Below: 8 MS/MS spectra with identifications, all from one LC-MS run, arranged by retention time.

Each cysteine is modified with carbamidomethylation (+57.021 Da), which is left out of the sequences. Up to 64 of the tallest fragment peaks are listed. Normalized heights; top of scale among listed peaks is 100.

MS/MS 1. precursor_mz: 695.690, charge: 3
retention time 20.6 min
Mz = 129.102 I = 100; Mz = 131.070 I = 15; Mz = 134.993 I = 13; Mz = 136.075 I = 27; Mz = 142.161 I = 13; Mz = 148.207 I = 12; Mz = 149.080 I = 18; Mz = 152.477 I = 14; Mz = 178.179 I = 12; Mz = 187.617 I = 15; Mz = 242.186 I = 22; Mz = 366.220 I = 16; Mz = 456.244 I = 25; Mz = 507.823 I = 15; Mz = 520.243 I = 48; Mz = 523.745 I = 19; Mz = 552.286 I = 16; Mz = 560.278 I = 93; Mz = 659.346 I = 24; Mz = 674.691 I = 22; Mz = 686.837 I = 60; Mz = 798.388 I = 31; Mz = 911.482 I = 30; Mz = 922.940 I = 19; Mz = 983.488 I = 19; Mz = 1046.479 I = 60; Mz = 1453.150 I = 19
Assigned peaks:
m/z 520.243: y4
m/z 1046.479: y9
m/z 523.745: y9^2
m/z 242.186: b2 +KL
m/z 911.482: b8
m/z 456.244: b8^2
m/z 129.102: y1-H2O
Plausible peptides: {"KLETNPDIKPSNVEPM[Oxidation]EK": "good, 90%"}
Modified residues: oxidation on M16 | Elemental formula: C89H149N23O32S | Backbone bonds with an ion: 4 of 17

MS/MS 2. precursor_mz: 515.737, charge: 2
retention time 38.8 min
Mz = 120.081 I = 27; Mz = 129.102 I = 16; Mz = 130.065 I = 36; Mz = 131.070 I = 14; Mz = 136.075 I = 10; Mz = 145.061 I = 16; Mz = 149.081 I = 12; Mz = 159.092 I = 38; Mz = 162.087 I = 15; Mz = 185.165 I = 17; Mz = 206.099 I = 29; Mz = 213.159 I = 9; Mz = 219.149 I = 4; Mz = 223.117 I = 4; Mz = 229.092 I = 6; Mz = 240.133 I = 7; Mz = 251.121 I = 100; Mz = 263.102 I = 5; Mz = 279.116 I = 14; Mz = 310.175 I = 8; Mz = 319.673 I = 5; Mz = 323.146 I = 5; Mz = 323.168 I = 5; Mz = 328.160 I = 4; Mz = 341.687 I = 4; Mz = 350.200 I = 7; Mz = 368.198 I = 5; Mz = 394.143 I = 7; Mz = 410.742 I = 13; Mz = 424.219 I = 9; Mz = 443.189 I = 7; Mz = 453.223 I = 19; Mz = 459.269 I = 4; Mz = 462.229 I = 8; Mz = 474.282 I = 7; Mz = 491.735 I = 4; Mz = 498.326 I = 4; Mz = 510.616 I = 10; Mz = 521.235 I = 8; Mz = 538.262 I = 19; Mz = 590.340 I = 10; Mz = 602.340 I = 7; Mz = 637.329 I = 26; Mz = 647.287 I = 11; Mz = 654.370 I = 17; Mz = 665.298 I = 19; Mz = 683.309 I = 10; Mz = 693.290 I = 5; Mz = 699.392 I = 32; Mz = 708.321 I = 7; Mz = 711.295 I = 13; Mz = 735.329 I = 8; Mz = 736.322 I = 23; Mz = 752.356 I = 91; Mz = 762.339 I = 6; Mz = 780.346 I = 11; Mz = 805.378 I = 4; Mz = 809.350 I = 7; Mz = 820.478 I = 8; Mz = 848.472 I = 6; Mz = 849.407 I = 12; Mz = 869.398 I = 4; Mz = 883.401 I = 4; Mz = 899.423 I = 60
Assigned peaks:
m/z 310.175: y2 +YK
m/z 424.219: y3 +N
m/z 538.262: y4 +N
m/z 637.329: y5 +V
m/z 752.356: y6 +D
m/z 899.423: y7 +F
m/z 279.116: b2 +MF
m/z 394.143: b3 +D
m/z 129.102: y1-H2O
m/z 521.235: y4-NH3
m/z 735.329: y6-NH3
m/z 251.121: a2
m/z 229.092: int(NN)
m/z 263.102: int(FD)
m/z 328.160: int(VNN)
m/z 443.189: int(DVNN)
m/z 120.081: immonium F
m/z 136.075: immonium Y
Plausible peptides: {"MFDVNNYK": "firm, 99%"}
Modified residues: none | Elemental formula: C46H67N11O14S | Backbone bonds with an ion: 6 of 7

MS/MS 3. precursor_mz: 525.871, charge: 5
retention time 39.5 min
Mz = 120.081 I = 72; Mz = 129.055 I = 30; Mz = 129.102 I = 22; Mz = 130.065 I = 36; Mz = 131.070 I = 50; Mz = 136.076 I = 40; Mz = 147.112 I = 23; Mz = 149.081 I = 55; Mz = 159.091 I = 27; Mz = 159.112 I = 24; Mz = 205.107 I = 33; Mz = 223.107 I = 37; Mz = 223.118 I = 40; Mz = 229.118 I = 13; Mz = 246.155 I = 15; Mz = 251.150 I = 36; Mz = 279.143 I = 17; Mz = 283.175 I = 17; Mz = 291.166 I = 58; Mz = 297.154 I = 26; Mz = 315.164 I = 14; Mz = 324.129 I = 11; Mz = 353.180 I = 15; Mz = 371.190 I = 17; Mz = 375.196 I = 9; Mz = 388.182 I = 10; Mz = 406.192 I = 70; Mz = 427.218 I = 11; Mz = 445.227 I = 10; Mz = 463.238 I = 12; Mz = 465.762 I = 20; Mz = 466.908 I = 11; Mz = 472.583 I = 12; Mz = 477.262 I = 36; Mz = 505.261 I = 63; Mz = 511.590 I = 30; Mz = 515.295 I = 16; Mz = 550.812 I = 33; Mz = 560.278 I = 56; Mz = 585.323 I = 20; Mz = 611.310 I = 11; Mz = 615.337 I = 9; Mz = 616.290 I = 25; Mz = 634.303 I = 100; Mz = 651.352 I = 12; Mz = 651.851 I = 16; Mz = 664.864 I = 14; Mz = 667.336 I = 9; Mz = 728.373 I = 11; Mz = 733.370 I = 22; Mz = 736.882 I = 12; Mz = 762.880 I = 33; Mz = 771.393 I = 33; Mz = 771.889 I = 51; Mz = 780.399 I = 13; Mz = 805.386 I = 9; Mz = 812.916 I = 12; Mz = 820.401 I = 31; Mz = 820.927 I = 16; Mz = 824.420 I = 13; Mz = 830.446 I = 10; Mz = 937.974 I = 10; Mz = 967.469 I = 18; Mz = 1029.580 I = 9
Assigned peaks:
m/z 147.112: y1 +K
m/z 291.166: y3 +GS
m/z 406.192: y4 +D
m/z 505.261: y5 +V
m/z 634.303: y6 +E
m/z 733.370: y7 +V
m/z 820.401: y8 +S
m/z 967.469: y9 +F
m/z 251.150: b2 +LH
m/z 465.762: b8^2
m/z 1029.580: b9 +V
m/z 515.295: b9^2
m/z 550.812: b10^2 +A
m/z 651.352: b12^2 +SN
m/z 472.583: b13^3 +N
m/z 736.882: b14^2 +G
m/z 780.399: b15^2 +S
m/z 129.102: y1-H2O
m/z 388.182: y4-H2O
m/z 616.290: y6-H2O
m/z 585.323: b11-H2O^2
m/z 728.373: b14-NH3^2
m/z 771.393: b15-H2O^2
m/z 771.889: b15-NH3^2
m/z 820.927: b16-H2O^2
m/z 937.974: b18-H2O^2
m/z 229.118: int(VE)
m/z 120.081: immonium F
m/z 651.851: b12^2 M+1
Plausible peptides: {"LHDKVHTVVASNNGSVFSVEVDGSK": "firm, 99%"}
Modified residues: none | Elemental formula: C113H181N33O39 | Backbone bonds with an ion: 16 of 24

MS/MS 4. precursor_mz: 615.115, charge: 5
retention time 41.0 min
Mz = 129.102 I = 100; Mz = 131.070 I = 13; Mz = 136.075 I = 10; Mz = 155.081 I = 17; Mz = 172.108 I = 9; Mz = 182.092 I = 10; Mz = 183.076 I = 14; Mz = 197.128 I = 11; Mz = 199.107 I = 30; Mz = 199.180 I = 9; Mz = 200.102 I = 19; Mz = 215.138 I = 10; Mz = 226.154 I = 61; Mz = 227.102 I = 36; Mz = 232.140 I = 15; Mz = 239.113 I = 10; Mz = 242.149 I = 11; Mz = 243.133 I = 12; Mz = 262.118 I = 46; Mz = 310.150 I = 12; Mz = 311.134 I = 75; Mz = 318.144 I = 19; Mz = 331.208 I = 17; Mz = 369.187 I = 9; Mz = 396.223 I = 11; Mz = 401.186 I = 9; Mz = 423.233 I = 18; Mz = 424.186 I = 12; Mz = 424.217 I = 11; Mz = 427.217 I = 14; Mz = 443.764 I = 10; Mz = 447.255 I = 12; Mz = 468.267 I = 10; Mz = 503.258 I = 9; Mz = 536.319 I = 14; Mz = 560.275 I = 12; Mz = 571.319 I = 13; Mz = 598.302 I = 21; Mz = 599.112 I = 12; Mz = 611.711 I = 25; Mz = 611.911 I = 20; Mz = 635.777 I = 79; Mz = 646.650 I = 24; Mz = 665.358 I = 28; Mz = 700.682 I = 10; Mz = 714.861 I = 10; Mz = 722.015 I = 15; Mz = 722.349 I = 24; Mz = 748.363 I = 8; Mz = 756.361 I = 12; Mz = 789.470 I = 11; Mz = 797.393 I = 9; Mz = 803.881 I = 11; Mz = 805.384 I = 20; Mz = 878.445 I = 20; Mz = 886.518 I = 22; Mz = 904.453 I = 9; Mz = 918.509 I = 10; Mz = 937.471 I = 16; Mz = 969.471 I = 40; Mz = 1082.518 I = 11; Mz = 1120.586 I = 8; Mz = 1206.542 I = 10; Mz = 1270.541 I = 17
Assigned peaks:
m/z 232.140: y2 +GR
m/z 331.208: y3 +V
m/z 468.267: y4 +H
m/z 401.186: y7^2 +GM[Oxidation]E
m/z 1270.541: y11
m/z 635.777: y11^2
m/z 424.186: y11^3
m/z 756.361: y13^2 +IK
m/z 969.471: y17^2
m/z 646.650: y17^3
m/z 1082.518: y19^2 +PE
m/z 722.015: y19^3
m/z 200.102: b2 +QA
m/z 369.187: y7-CH4SO^2
m/z 1206.542: y11-CH4SO
m/z 937.471: y17-CH4SO^2
m/z 182.092: b2-H2O
m/z 183.076: b2-NH3
m/z 310.150: b3-H2O
m/z 311.134: b3-NH3
m/z 423.233: b4-H2O
m/z 424.217: b4-NH3
m/z 536.319: b5-H2O
m/z 665.358: b6-H2O
m/z 172.108: a2
m/z 611.711: parent-NH3^5
m/z 199.107: int(EP-CO)
m/z 215.138: int(LE-CO)
m/z 226.154: int(PK)
m/z 227.102: int(EP)
m/z 242.149: int(QI)
m/z 243.133: int(LE)
m/z 427.217: int(EPSL)
m/z 611.911: parent-NH3^5 M+1
m/z 722.349: y19^3 M+1
Plausible peptides: {"QAQILEPKPEPSLEIKPEQDGM[Oxidation]EHVGR": "good, 90%"}
Modified residues: oxidation on M22 | Elemental formula: C132H215N37O45S | Backbone bonds with an ion: 9 of 26

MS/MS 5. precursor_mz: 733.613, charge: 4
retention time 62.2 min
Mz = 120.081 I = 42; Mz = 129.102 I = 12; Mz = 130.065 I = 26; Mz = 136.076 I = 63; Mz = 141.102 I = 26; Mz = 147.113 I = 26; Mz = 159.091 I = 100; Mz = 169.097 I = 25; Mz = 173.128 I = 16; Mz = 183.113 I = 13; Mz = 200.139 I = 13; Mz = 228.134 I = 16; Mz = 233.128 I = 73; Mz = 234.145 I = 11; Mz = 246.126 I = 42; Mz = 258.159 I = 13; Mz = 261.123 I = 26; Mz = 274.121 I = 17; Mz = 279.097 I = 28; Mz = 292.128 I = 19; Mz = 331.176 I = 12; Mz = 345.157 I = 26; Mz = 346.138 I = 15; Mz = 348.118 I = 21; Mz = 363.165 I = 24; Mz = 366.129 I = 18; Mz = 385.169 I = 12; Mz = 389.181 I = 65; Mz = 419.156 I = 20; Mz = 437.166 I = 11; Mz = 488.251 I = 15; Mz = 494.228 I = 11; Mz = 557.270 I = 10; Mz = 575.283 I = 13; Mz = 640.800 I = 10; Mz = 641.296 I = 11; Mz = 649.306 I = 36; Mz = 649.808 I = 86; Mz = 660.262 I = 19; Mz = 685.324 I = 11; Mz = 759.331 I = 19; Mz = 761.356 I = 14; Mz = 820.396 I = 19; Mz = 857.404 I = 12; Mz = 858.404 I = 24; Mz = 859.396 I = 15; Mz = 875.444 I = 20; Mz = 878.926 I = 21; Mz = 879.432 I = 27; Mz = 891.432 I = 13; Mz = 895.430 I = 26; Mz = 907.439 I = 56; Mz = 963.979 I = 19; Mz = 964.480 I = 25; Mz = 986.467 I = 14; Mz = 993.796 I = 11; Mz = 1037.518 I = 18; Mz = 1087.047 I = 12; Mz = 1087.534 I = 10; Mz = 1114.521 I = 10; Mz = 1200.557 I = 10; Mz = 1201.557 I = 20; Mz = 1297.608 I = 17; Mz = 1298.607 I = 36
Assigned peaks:
m/z 147.113: y1 +K
m/z 234.145: y2 +S
m/z 878.926: y16^2
m/z 907.439: y17^2 +G
m/z 963.979: y18^2 +I
m/z 1037.518: y19^2 +F
m/z 1087.047: y20^2 +V
m/z 274.121: b2 +CL
m/z 345.157: b3 +A
m/z 660.262: b6 +AED
m/z 759.331: b7 +V
m/z 858.404: b8 +V
m/z 129.102: y1-H2O
m/z 875.444: y17-CH4SO^2
m/z 246.126: a2
m/z 120.081: immonium F
m/z 879.432: y16^2 M+1
m/z 964.480: y18^2 M+1
Plausible peptides: {"CLAAEDVVFIGPDTHAIQAM[Oxidation]GDKIESK": "good, 90%"}
Modified residues: oxidation on M20 | Elemental formula: C126H203N33O43S2 | Backbone bonds with an ion: 10 of 26

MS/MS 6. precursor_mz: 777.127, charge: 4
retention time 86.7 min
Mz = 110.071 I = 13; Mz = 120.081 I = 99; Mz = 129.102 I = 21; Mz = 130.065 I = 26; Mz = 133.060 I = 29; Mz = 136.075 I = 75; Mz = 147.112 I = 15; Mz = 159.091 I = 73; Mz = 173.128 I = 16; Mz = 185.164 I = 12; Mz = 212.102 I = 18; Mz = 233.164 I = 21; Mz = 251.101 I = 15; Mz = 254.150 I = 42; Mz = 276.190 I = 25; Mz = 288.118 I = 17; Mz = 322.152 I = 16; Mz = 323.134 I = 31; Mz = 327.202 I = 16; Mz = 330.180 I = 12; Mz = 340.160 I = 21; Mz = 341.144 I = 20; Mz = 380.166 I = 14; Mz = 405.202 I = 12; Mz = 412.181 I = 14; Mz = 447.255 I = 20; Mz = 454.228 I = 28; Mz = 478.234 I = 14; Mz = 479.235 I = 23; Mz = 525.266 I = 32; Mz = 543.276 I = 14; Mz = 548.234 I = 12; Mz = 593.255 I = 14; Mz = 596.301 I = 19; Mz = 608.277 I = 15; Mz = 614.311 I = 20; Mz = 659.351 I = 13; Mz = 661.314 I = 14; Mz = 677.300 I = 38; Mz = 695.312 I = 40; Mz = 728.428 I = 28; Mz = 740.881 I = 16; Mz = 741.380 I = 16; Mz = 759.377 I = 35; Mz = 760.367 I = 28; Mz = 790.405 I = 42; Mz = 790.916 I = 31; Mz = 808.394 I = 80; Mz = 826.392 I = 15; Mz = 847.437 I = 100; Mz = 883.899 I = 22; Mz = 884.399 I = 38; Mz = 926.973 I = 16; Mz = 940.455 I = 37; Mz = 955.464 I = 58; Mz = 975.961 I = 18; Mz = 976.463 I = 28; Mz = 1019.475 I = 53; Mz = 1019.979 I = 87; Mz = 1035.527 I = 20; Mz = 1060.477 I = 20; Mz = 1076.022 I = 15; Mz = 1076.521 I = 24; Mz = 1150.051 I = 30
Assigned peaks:
m/z 147.112: y1 +K
m/z 728.428: y6
m/z 1035.527: y8 +FC
m/z 826.392: y13^2
m/z 883.899: y14^2 +D
m/z 975.961: y16^2 +AI
m/z 1019.475: y17^2 +S
m/z 1076.022: y18^2 +L
m/z 380.166: b3 +HNQ
m/z 479.235: b4 +V
m/z 608.277: b5 +E
m/z 695.312: b6 +S
m/z 808.394: b7 +I
m/z 955.464: b8 +F
m/z 478.234: b8^2
m/z 129.102: y1-H2O
m/z 677.300: b6-H2O
m/z 323.134: int(PEN-H2O)
m/z 341.144: int(PEN)
m/z 454.228: int(PENL)
m/z 110.071: immonium H
m/z 120.081: immonium F
m/z 136.075: immonium Y
m/z 884.399: y14^2 M+1
m/z 976.463: y16^2 M+1
m/z 1019.979: y17^2 M+1
m/z 1076.521: y18^2 M+1
Plausible peptides: {"HNQVESIFLSAIDMYGHQFCPENLKK": "firm, 99%"}
Modified residues: only the fixed ones | Elemental formula: C138H209N37O41S2 | Backbone bonds with an ion: 13 of 25

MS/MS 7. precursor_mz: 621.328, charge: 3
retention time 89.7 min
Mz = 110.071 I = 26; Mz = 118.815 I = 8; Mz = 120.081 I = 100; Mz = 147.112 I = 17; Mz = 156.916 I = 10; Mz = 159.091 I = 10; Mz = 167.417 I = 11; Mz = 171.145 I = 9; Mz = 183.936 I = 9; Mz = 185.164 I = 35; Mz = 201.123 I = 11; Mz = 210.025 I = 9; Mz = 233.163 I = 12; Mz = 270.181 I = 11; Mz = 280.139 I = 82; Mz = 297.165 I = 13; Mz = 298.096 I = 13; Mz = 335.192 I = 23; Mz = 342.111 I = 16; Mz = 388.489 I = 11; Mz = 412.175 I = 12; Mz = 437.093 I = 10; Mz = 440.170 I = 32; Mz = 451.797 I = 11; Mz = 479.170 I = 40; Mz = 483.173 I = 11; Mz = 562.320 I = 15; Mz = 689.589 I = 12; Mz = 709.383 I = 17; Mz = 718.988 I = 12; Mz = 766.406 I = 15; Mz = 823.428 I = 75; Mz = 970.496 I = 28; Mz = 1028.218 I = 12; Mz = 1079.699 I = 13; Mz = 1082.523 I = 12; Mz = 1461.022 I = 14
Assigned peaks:
m/z 147.112: y1 +K
m/z 335.192: y3 +TS
m/z 562.320: y5 +QV
m/z 709.383: y6 +F
m/z 766.406: y7 +G
m/z 823.428: y8 +G
m/z 970.496: y9 +F
m/z 270.181: b3 +VLG
m/z 159.091: y3-H2O^2
m/z 185.164: a2
m/z 201.123: int(LS)
m/z 120.081: immonium F
Plausible peptides: {"VLGLSSSFTFGGFQVTSK": "good, 90%"}
Modified residues: none | Elemental formula: C86H132N20O26 | Backbone bonds with an ion: 8 of 17

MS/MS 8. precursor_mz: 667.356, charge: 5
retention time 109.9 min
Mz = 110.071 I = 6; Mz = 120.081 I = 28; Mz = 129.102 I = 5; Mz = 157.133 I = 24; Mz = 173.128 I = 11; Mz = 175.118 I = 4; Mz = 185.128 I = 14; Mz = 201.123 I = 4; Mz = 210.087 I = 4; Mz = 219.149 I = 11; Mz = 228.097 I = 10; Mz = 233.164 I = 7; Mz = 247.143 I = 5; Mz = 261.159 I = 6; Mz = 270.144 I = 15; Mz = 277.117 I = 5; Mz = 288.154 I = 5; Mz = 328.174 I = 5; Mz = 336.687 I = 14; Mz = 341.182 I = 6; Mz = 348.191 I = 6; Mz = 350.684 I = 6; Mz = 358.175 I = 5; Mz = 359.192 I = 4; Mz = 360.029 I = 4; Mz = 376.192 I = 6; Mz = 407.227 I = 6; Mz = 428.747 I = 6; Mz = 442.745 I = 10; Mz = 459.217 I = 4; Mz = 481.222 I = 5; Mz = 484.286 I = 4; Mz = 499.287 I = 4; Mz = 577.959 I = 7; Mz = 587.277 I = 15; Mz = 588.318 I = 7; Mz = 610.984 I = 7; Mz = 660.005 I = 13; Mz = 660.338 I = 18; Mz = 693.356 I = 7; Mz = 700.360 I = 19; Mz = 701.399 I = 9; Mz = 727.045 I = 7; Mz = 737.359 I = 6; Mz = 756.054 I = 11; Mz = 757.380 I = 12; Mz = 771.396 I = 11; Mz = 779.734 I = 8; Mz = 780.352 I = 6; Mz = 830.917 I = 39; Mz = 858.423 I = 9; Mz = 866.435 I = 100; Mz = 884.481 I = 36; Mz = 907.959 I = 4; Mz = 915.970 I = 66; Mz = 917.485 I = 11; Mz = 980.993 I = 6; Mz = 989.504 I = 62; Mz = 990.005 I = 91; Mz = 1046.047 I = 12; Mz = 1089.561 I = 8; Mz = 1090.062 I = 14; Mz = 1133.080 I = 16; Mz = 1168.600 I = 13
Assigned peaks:
m/z 175.118: y1 +R
m/z 376.192: y3 +NS
m/z 693.356: y11^2
m/z 757.380: y12^2 +Q
m/z 830.917: y13^2 +F
m/z 866.435: y14^2 +A
m/z 577.959: y14^3
m/z 915.970: y15^2 +V
m/z 610.984: y15^3
m/z 989.504: y16^2 +F
m/z 660.005: y16^3
m/z 1046.047: y17^2 +L
m/z 1089.561: y18^2 +S
m/z 1133.080: y19^2 +S
m/z 1168.600: y20^2 +A
m/z 459.217: b4
m/z 587.277: b5 +Q
m/z 700.360: b6 +L
m/z 350.684: b6^2
m/z 407.227: b7^2 +L
m/z 884.481: b8 +A
m/z 442.745: b8^2
m/z 499.287: b9^2 +I
m/z 980.993: y16-NH3^2
m/z 157.133: int(LA-CO)
m/z 173.128: int(SL-CO)
m/z 185.128: int(LA)
m/z 201.123: int(SL)
m/z 219.149: int(FV-CO)
m/z 233.164: int(LF-CO)
m/z 247.143: int(FV)
m/z 261.159: int(LF)
m/z 270.144: int(SSL-H2O)
m/z 288.154: int(SSL)
m/z 348.191: int(SLF)
m/z 359.192: int(IASS)
m/z 484.286: int(KNQL)
m/z 110.071: immonium H
m/z 120.081: immonium F
m/z 660.338: y16^3 M+1
m/z 990.005: y16^2 M+1
m/z 1090.062: y18^2 M+1
Plausible peptides: {"SEKNQLLAIASSLFVAFQLRAQHFQENSR": "firm, 99%"}
Modified residues: none | Elemental formula: C148H234N44O44 | Backbone bonds with an ion: 17 of 28

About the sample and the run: Source species: Homo sapiens. Conditions of this sample: material: cells; extract: streptavidin pull-down of biotinylated proteins. Proteins were proteolysed with trypsin. Acquired on Orbitrap Fusion Lumos with HCD.